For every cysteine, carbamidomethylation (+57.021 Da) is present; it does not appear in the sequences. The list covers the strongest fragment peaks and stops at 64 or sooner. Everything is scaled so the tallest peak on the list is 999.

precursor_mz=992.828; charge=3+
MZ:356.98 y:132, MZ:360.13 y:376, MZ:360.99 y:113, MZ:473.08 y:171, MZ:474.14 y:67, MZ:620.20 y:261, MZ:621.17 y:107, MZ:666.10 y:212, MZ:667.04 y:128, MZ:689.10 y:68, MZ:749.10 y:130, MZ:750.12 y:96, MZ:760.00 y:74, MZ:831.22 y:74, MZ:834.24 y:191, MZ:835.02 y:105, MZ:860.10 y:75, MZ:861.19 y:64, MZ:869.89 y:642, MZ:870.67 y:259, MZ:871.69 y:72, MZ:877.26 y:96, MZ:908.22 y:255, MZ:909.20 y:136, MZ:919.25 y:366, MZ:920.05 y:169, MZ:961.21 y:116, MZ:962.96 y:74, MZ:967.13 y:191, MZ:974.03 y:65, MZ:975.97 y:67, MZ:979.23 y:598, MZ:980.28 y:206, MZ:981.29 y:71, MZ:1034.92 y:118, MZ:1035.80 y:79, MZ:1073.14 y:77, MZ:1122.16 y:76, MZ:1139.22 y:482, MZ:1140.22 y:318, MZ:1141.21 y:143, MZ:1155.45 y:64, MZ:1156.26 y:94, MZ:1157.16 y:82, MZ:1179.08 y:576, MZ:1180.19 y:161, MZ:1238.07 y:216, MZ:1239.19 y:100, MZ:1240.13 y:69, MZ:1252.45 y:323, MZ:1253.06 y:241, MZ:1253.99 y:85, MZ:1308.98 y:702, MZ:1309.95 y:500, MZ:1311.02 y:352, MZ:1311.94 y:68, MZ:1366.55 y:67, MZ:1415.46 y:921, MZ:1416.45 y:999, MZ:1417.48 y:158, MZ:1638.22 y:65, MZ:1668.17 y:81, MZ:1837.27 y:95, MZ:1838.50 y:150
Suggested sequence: AGEVPLVGNAAPDFEAEAVFDQEFINVK - good
PTMs: none
Monoisotopic mass: 2975.4553 Da
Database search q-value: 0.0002
Fragment annotation:
MZ:356.98 y:132 annotation:b4+, MZ:360.13 y:376 annotation:y3+, MZ:360.99 y:113 annotation:y3+ iso1, MZ:473.08 y:171 annotation:y4+, MZ:474.14 y:67 annotation:y4+ iso1, MZ:620.20 y:261 annotation:y5+, MZ:621.17 y:107 annotation:y5+ iso1, MZ:666.10 y:212 annotation:b7+, MZ:667.04 y:128 annotation:?, MZ:689.10 y:68 annotation:?, MZ:749.10 y:130 annotation:y6+, MZ:750.12 y:96 annotation:?, MZ:760.00 y:74 annotation:?, MZ:831.22 y:74 annotation:?, MZ:834.24 y:191 annotation:b17++, MZ:835.02 y:105 annotation:?, MZ:860.10 y:75 annotation:y7-NH3+, MZ:861.19 y:64 annotation:?, MZ:869.89 y:642 annotation:b18++, MZ:870.67 y:259 annotation:?, MZ:871.69 y:72 annotation:?, MZ:877.26 y:96 annotation:y7+, MZ:908.22 y:255 annotation:b10+, MZ:909.20 y:136 annotation:b10+ iso1, MZ:919.25 y:366 annotation:b19++, MZ:920.05 y:169 annotation:?, MZ:961.21 y:116 annotation:b11-H2O+, MZ:962.96 y:74 annotation:?, MZ:967.13 y:191 annotation:?, MZ:974.03 y:65 annotation:?, MZ:975.97 y:67 annotation:?, MZ:979.23 y:598 annotation:b11+, MZ:980.28 y:206 annotation:b11+ iso1, MZ:981.29 y:71 annotation:?, MZ:1034.92 y:118 annotation:y18++, MZ:1035.80 y:79 annotation:?, MZ:1073.14 y:77 annotation:?, MZ:1122.16 y:76 annotation:?, MZ:1139.22 y:482 annotation:y9+, MZ:1140.22 y:318 annotation:y9+ iso1, MZ:1141.21 y:143 annotation:?, MZ:1155.45 y:64 annotation:?, MZ:1156.26 y:94 annotation:y21++, MZ:1157.16 y:82 annotation:?, MZ:1179.08 y:576 annotation:b23++, MZ:1180.19 y:161 annotation:?, MZ:1238.07 y:216 annotation:?, MZ:1239.19 y:100 annotation:?, MZ:1240.13 y:69 annotation:?, MZ:1252.45 y:323 annotation:b24++, MZ:1253.06 y:241 annotation:?, MZ:1253.99 y:85 annotation:?, MZ:1308.98 y:702 annotation:b25++, MZ:1309.95 y:500 annotation:?, MZ:1311.02 y:352 annotation:?, MZ:1311.94 y:68 annotation:?, MZ:1366.55 y:67 annotation:b26++, MZ:1415.46 y:921 annotation:b27++, MZ:1416.45 y:999 annotation:?, MZ:1417.48 y:158 annotation:?, MZ:1638.22 y:65 annotation:?, MZ:1668.17 y:81 annotation:?, MZ:1837.27 y:95 annotation:?, MZ:1838.50 y:150 annotation:?

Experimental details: Digestion enzyme: trypsin. The technique used to fragment the peptides was CID. Fragments were measured at unit resolution, so match them within 0.5 m/z.